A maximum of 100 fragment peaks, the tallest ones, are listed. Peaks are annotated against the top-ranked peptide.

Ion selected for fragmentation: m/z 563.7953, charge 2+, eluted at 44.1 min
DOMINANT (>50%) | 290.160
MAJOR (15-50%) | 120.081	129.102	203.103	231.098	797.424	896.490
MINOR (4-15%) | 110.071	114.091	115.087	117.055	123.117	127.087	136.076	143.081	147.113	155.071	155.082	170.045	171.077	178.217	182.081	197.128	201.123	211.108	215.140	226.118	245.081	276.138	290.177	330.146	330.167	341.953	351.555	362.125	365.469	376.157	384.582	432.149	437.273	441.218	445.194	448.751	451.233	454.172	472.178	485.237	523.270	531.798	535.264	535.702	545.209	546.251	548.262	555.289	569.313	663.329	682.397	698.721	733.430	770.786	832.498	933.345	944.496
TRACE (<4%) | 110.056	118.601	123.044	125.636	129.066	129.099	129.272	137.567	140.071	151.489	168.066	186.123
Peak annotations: 231.10: b2+ | 203.10: a2+ | 896.49: y7+ | 797.42: y6+ | 120.08: immonium F | 832.50: y7-CH4SO+ | 448.75: y7++ | 569.31: y4+ | 682.40: y5+ | 445.19: b4+ | 531.80: parent-CH4SO++ | 441.22: y3+ | 733.43: y6-CH4SO+ | 330.17: b3+
Proposed sequence: TEVDIKM[Oxidation]KF
Confidence in the match: 99%
Modified residues: oxidation on M7; Elemental formula: C50H83N11O16S; Error: +1.8 ppm; Residues whose order the peaks leave open: T1-E2, M7-F9

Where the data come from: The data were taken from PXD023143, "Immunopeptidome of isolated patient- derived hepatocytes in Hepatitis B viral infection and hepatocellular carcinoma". The origin of the sample is Homo sapiens. Was there a digestion step? No, the peptides were measured without protease treatment. How were the spectra acquired? On Orbitrap Fusion Lumos, using HCD.